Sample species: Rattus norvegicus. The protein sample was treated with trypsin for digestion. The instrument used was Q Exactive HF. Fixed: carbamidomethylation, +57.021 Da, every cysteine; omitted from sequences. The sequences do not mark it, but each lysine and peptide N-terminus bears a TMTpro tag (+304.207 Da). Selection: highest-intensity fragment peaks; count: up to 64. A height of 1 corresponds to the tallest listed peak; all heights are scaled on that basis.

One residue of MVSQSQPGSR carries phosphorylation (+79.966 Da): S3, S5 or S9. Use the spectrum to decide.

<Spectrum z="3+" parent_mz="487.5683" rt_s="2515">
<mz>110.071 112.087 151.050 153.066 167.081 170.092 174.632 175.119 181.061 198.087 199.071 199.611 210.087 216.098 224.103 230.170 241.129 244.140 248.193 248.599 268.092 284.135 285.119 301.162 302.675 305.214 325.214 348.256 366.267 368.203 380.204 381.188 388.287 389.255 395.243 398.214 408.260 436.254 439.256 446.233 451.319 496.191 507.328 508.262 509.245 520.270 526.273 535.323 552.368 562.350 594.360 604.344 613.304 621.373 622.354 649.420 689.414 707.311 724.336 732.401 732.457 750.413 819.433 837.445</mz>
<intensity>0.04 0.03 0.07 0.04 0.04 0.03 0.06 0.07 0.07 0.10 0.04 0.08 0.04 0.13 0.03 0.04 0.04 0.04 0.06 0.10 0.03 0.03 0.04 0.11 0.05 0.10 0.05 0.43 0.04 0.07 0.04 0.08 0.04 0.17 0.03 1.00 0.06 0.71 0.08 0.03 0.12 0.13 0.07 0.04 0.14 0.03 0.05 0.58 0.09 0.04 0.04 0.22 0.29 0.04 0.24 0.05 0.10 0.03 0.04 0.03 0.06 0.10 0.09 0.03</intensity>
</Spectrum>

The site turns out to be S9: MVSQSQPGS(ph)R. For y4 2+ at 248.599, y4 at 496.191 and b5 at 837.445, S9 gives a match and placement on S5 gives none. y4 at 496.191, b3 at 622.354 and b4 at 750.413 will fit S9 but will not fit S3.

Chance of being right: 0.99
Labelled peaks: y1 +R 175.119; y4 +PGS(ph) 496.191; y4 2+ 248.599; b1 +M 436.254; b2 +V 535.323; b3 +S 622.354; b4 +Q 750.413; b5 +S 837.445; y2-H3PO4 244.140; y3-H3PO4 301.162; y4-H3PO4 398.214; y4-H3PO4 2+ 199.611; y5-H3PO4 526.273; y6-H3PO4 613.304; b3-H2O 604.344; b4-H2O 732.401; b5-H2O 819.433; a1 408.260; a2 507.328; a3 594.360; int SQ-H2O 198.087; int SQ 216.098; Imm-R-NH3 112.087; intact tag 305.214